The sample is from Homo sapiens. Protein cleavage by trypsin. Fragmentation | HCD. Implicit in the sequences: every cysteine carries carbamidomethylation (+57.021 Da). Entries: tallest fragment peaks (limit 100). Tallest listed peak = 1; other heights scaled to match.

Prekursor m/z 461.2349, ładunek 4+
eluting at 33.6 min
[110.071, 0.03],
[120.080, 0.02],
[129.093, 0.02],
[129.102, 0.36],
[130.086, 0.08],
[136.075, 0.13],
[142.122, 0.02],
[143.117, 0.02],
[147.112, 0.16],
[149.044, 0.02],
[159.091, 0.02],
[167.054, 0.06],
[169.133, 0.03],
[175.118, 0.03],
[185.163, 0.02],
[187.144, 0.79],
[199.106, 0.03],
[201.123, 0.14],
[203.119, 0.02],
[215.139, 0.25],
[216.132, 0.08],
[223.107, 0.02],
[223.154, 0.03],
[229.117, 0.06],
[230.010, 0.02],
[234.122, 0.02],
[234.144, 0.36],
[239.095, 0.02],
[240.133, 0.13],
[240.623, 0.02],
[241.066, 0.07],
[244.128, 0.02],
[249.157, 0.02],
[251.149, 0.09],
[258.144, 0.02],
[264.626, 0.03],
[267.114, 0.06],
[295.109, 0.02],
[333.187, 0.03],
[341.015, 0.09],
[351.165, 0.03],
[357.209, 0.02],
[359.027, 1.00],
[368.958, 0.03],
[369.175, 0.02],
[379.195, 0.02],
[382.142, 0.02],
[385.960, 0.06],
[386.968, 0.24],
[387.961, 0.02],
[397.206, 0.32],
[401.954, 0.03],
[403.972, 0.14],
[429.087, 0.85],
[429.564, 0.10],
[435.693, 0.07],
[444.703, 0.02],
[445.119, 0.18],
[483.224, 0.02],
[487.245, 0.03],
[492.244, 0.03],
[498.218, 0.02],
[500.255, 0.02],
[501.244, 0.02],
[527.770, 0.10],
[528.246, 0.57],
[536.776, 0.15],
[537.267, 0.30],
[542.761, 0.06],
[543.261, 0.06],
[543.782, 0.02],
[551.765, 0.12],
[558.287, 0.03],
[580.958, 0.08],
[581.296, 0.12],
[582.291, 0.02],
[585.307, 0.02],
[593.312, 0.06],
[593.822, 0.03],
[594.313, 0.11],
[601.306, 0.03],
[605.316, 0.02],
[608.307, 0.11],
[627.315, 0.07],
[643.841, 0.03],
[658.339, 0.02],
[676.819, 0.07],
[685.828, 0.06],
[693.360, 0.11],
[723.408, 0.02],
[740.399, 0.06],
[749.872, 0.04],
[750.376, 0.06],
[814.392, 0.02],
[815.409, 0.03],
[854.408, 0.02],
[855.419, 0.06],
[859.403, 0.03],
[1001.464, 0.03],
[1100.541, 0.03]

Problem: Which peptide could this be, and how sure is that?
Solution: TLEKEEEKDLVMYSK (near certain, 99%)

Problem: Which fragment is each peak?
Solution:
187.144	a2
528.246	y4
234.144	y2
129.102	y1-H2O
397.206	y3
215.139	b2
147.112	y1
136.075	imm Y
551.765	b9++
581.296	y14+++ isotope
608.307	b10++
580.958	y14+++
216.132	y2-H2O
130.086	y1-NH3
627.315	y5
676.819	y11-H2O++
750.376	y12++ isotope
855.419	y7
740.399	y6
543.261	y13+++
542.761	b9-H2O++
685.828	y11++
749.872	y12++
199.106	y3++
264.626	y4++
859.403	b7
379.195	y3-H2O
814.392	y13++
357.209	int. KDL
382.142	int. MYS
500.255	y12+++

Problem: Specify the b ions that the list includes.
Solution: b2, b7, b9 and b10.